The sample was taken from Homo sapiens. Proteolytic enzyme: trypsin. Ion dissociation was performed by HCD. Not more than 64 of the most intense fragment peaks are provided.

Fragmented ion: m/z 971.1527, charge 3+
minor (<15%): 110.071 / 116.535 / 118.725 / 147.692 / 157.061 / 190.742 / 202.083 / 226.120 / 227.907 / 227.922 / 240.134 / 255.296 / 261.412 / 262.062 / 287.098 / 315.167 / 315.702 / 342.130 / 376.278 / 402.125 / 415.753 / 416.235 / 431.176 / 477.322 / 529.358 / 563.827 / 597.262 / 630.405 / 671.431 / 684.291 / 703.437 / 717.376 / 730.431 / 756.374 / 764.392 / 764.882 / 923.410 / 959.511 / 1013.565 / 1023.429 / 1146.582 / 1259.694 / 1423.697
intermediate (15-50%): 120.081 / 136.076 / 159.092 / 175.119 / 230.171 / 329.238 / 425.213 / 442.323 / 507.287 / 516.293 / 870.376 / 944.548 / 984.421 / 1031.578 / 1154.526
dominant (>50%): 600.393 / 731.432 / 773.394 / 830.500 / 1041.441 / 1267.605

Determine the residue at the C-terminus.
Arginine (R)

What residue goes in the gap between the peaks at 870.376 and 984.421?
Gap of 114.045 observed, consistent with residue mass 114.043 for asparagine (N).

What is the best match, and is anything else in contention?
[TMT6plex]-VISAMVNSLDDNGVLIGNWSGDYSR (99%)

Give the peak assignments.
  731.43 b5
  1041.44 y9
  830.50 b6
  600.39 b4
  1267.61 y11
  136.08 immonium Y
  425.21 y3
  1154.53 y10
  944.55 b7
  159.09 immonium W
  230.17 cleaved tag
  175.12 y1
  442.32 b2
  1031.58 b8
  870.38 y7
  329.24 b1
  984.42 y8
  529.36 b3
  402.13 internal DDNG
  684.29 y6
  202.08 internal NS
  597.26 y5
  1013.57 b8-18
  1023.43 y9-18
  1259.69 b10
  1423.70 y13
  703.44 a5
  431.18 internal SLDD
  315.17 internal NSL
  287.10 internal DNG

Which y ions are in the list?
y1, y3, y5, y6, y7, y8, y9, y10, y11 and y13.

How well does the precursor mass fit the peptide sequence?
m/z (calc) = 971.1534; error = -0.8 ppm.

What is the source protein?
Protein-glutamine gamma-glutamyltransferase K (TGM1, P22735), residues 324 to 348.

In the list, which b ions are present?
b1, b2, b3, b4, b5, b6, b7, b8 and b10.